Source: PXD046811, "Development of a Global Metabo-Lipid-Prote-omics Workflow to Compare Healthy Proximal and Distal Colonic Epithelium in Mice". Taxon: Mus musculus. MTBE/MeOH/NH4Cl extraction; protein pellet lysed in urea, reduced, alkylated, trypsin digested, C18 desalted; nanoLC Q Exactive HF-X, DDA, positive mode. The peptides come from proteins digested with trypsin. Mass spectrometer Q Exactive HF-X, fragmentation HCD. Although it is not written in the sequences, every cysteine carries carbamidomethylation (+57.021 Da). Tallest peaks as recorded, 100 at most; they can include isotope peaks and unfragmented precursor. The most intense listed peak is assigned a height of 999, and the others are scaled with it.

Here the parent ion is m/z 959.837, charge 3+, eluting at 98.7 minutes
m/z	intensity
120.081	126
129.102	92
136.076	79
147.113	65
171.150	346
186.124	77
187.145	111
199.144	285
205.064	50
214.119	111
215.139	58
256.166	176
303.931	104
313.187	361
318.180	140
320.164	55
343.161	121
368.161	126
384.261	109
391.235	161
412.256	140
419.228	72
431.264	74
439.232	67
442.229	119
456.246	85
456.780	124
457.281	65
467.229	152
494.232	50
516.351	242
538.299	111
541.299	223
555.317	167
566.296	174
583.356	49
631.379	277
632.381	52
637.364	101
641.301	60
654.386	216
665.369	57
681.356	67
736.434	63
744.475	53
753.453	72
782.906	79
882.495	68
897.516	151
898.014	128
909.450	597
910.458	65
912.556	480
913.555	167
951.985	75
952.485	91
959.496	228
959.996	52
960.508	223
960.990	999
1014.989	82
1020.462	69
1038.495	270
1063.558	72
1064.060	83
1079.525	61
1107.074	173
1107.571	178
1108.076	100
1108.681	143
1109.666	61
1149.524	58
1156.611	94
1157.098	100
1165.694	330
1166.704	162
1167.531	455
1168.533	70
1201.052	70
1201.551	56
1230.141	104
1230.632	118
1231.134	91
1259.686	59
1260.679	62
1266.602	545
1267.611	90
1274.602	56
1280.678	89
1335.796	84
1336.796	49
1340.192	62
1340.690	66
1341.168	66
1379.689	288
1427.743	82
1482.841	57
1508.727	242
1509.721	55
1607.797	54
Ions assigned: Imm-F 120.081, y(1)-H2O 129.102, Imm-Y 136.076, y(1) 147.113, a(2) 171.150, b(2) 199.144, b(3) 256.166, internal-VGY 320.164, internal-GYF 368.161, a(4) 391.235, b(4) 419.228, y(9)++ 456.780, y(9)++ 13C 457.281, internal-VGYF 467.229, y(5) 516.351, b(5) 566.296, y(12)++ 583.356, y(6) 631.379, y(6) 13C 632.381, b(6) 665.369, y(7) 744.475, y(18)++ 897.516, y(18)++ 13C 898.014, y(9) 912.556, y(9) 13C 913.555, y(21)++ 1063.558, y(21)++ 13C 1064.060, y(22)++ 1107.074, y(22)++ 13C 1107.571, y(22)++ 13C2 1108.076, y(11) 1108.681, y(23)++ 1156.611, y(12) 1165.694, y(12) 13C 1166.704, y(24)++ 1230.141, y(14) 1335.796, y(14) 13C 1336.796, y(26)++ 1340.192, y(26)++ 13C 1340.690, y(15) 1482.841
Ranking:
1. VVGYFVSGCDPTIM(ox)GIGPVPAIN(deam)GALKK	probable
Modifications: oxidation on M14 and deamidation on N23; Chemical formula: C130H209N31O38S2; Theoretical neutral mass: 2876.4816 Da; Matched intensity: 39%; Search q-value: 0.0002; Organism: Mus musculus; Measured neutral mass: 2876.489 Da; Stretches of unproven order: G8-D10, P11-I13, G15-I16, P18-V19, P20-A21, G24-K27